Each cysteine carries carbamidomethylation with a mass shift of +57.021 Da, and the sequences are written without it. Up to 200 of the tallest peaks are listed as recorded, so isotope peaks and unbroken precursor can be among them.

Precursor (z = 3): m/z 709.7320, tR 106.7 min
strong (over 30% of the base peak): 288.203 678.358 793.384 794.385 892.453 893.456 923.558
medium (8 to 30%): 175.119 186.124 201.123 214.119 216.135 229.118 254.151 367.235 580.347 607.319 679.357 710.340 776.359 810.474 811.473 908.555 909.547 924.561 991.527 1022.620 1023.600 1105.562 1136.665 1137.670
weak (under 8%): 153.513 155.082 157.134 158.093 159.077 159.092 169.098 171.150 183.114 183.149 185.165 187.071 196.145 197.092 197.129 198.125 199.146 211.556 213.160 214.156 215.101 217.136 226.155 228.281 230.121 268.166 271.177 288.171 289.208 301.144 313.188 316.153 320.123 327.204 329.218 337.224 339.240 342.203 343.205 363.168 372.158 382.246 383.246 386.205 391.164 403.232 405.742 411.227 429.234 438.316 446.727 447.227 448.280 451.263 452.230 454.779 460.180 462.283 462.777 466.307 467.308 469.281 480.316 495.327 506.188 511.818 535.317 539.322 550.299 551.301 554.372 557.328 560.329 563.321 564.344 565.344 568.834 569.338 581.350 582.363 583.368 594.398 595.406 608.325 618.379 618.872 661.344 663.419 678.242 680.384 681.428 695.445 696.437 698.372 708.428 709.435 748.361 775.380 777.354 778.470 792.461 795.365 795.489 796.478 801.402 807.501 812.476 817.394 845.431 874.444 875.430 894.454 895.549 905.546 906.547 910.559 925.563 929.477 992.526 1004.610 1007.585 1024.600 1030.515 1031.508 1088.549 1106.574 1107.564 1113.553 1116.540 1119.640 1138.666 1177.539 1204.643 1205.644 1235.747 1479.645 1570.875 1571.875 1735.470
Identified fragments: int. PG (155.082), y1-NH3 (158.093), int. N[+0.9840]A-CO (159.077), int. VV-CO (171.150), y1 (175.119), int. VI-CO (185.165), int. VN-CO (186.124), int. N[+0.9840]A (187.071), int. SK-H2O (198.125), int. VV (199.146), a2 (201.123), int. VI (213.160), int. VN (214.119), int. VN[+0.9840] (215.101), int. SK (216.135), int. SK iso1 (217.136), int. KP (226.155), b2 (229.118), b2 iso1 (230.121), int. PGV (254.151), y2-NH3 (271.177), y2 (288.203), y2 iso1 (289.208), int. SKP (313.188), int. DLS (316.153), int. GFD (320.123), int. IVN (327.204), int. LSK (329.218), b3 (342.203), b3 iso1 (343.205), int. PGVI (367.235), int. KPGV (382.246), int. KPGV iso1 (383.246), y3-NH3 (386.205), int. N[+0.9840]AGF (391.164), y3 (403.232), b8^2 (405.742), b4-H2O (411.227), b4 (429.234), y8^2 (446.727), y8^2 iso1 (447.227), b9^2 (462.283), int. PGVIV (466.307), int. PGVIV iso1 (467.308), b10^2 (511.818), b5-H2O (539.322), y4 (550.299), b5 (557.328), b11-NH3^2 (560.329), b11^2 (568.834), b11^2 iso1 (569.338), int. PGVIVN (580.347), int. PGVIVN iso1 (581.350), y5 (607.319), y5 iso1 (608.325), b12^2 (618.379), y6-NH3 (661.344), y6 (678.358), y6 iso1 (679.357), y7-H2O (775.380), y7-NH3 (776.359), b8-H2O (792.461), y7 (793.384), y7 iso1 (794.385), b8 (810.474), b8 iso1 (811.473), b8 iso2 (812.476), y8-H2O (874.444), y8-NH3 (875.430), y8 (892.453), y8 iso1 (893.456), y8 iso2 (894.454), b9-H2O (905.546), b9-H2O iso1 (906.547), b9 (923.558), b9 iso1 (924.561), b9 iso2 (925.563), y9 (991.527), y9 iso1 (992.526), b10-H2O (1004.610), b10 (1022.620), y10-NH3 (1088.549), y10 (1105.562), y10 iso1 (1106.574), b11-NH3 (1119.640), b11 (1136.665), b11 iso1 (1137.670), b11 iso2 (1138.666), y11 (1204.643), y11 iso1 (1205.644), b12 (1235.747), y15 (1570.875), y15 iso1 (1571.875)
Putative peptide: IDLSKPGVIVNVVN[+0.9840]AGFDLR
Reliability: 0.99
Close rivals: n/a
Molecular formula: C96H159N25O29 | Calculated mass: 2126.1736 Da | Error: +0.3 ppm | Explained intensity: 81% | Bonds covered: 16 of 19 | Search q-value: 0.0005 | Residues whose order the peaks leave open: I1-D2, P6-V8

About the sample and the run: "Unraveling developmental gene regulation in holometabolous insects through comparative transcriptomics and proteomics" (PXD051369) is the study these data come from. Sample origin: Bombyx mori. The sample: material: whole animal; time: egg, freshly laid (white); stage: egg. The peptides result from digestion with trypsin. Instrument: Orbitrap Exploris 480 (fragmentation by HCD).